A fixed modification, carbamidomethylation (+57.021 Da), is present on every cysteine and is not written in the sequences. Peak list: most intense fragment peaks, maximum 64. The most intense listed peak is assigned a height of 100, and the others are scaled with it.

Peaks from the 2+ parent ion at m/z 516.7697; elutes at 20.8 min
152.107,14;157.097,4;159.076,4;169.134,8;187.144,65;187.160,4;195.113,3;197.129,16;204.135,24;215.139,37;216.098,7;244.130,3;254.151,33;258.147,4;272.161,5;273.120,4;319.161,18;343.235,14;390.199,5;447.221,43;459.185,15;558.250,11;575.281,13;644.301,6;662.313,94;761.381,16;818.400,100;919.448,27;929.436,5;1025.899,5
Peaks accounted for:
204.14	y(2) +GK
319.16	y(3) +D
390.20	y(4) +A
447.22	y(5) +G
575.28	y(6) +Q
662.31	y(7) +S
761.38	y(8) +V
818.40	y(9) +G
919.45	y(10) +T
215.14	b(2) +LT
272.16	b(3) +G
558.25	y(6)-17
644.30	y(7)-18
197.13	b(2)-18
254.15	b(3)-18
187.14	a(2)
157.10	int GV
159.08	int TG
216.10	int SQ
244.13	int GVS
258.15	int TGV
273.12	int SQG
Sequences that fit: {"LTGVSQGADGK": "high"}
PTMs: none
Molecular formula: C42H73N13O17
Calculated monoisotopic mass: 1031.5247 Da
Precursor mass error: +0.1 ppm
Intensity explained: 89%
Backbone bonds with an ion: 9 of 10

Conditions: The peptides come from proteins digested with trypsin. Data were collected on Q Exactive.